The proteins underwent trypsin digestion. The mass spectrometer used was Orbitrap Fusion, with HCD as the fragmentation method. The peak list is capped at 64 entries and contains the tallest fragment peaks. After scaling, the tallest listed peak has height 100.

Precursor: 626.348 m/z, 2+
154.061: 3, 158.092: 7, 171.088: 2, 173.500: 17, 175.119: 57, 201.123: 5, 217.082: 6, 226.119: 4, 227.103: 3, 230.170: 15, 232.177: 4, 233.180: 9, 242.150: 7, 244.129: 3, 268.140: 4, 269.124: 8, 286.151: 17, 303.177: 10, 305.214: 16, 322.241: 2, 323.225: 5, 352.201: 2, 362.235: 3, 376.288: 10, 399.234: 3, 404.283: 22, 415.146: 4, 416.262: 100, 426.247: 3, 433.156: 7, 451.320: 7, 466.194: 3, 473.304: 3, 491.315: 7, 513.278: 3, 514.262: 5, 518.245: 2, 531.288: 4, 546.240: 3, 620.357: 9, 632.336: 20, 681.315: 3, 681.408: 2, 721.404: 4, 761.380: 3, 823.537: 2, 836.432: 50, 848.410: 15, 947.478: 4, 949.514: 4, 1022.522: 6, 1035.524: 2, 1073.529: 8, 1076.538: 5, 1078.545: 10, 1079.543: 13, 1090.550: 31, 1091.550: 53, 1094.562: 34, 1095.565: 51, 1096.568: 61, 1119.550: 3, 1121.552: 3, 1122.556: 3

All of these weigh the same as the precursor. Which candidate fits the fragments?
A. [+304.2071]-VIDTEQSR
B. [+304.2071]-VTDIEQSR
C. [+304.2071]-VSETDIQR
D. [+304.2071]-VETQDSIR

C - [+304.2071]-VSETDIQR. b and y ion matches: 3 for A, 5 for B, 13 for C and 3 for D.

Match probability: 0.99
Peak identities: y3 = 416.26, y1 = 175.12, b5 = 836.43, b1 = 404.28, y5 = 632.34, y2-NH3 = 286.15, whole tag = 305.21, y7 = 848.41, y2 = 303.18, a1 = 376.29, b3 = 620.36, int. SETD = 433.16, b2 = 491.32, y1-NH3 = 158.09, int. IQ = 242.15, int. SE = 217.08, y4-NH3 = 514.26, b6 = 949.51, b4 = 721.40, y4 = 531.29, y3-NH3 = 399.23, b2-H2O = 473.30, y4-H2O = 513.28, y6 = 761.38